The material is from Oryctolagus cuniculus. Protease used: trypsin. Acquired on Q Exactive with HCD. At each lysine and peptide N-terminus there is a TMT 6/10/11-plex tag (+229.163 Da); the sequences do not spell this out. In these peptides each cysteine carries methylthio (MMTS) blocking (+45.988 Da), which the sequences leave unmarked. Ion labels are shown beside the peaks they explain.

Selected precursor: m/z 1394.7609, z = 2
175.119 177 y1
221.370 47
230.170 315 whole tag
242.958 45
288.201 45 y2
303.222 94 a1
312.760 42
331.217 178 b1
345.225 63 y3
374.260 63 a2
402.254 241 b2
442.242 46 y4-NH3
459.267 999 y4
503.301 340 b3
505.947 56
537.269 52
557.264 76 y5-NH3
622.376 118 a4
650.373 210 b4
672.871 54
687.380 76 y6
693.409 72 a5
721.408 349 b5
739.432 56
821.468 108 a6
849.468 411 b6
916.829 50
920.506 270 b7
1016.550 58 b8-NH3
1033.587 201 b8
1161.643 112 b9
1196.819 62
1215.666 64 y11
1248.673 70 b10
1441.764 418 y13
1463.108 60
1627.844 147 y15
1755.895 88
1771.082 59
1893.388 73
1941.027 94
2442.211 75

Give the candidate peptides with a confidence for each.
TATFAQALQSVPETQVSLLDNGLR (0.99)

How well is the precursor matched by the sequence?
Against the calculated m/z of 1394.7558, the error is +3.7 ppm.

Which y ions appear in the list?
y1, y2, y3, y4, y6, y11, y13 and y15.

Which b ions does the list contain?
b1, b2, b3, b4, b5, b6, b7, b8, b9 and b10.

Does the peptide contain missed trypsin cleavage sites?
Zero missed sites.